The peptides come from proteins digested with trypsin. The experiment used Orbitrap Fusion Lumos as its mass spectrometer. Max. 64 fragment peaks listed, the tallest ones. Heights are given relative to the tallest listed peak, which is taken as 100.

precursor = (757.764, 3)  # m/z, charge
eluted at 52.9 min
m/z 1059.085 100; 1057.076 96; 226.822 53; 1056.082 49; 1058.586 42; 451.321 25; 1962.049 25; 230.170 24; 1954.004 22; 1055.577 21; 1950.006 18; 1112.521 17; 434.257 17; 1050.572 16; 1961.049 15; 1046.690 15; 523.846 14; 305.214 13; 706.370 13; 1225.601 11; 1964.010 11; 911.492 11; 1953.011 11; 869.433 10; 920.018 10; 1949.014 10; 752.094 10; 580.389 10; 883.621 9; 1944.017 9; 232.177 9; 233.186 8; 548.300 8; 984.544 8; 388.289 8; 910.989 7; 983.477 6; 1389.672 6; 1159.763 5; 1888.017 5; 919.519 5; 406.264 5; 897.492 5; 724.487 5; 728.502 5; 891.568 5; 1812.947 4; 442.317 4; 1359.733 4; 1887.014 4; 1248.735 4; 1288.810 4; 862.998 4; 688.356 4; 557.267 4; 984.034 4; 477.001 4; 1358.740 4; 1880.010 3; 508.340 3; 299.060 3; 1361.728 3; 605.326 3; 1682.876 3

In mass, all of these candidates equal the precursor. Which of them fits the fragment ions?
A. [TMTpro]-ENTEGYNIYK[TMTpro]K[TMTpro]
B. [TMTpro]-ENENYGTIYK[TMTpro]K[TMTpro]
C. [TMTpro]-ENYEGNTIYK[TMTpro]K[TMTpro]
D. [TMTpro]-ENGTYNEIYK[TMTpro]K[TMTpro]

D - [TMTpro]-ENGTYNEIYK[TMTpro]K[TMTpro].

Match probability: 0.99
Marked peaks: 451.321: y1 | 1112.521: b7 | 434.257: b1 | 1046.690: y3 | 523.846: y3++ | 305.214: tag ion | 706.370: b4 | 1225.601: b8 | 911.492: b10++ M+1 | 869.433: b5 | 920.018: y10++ M+1 | 752.094: precursor-NH3+++ | 580.389: y4++ | 883.621: y2 | 548.300: b2 | 910.989: b10++ | 983.477: b6 | 1159.763: y4 | 919.519: y10++ | 406.264: a1 | 442.317: y2++ | 1288.810: y5 | 688.356: b4-H2O | 605.326: b3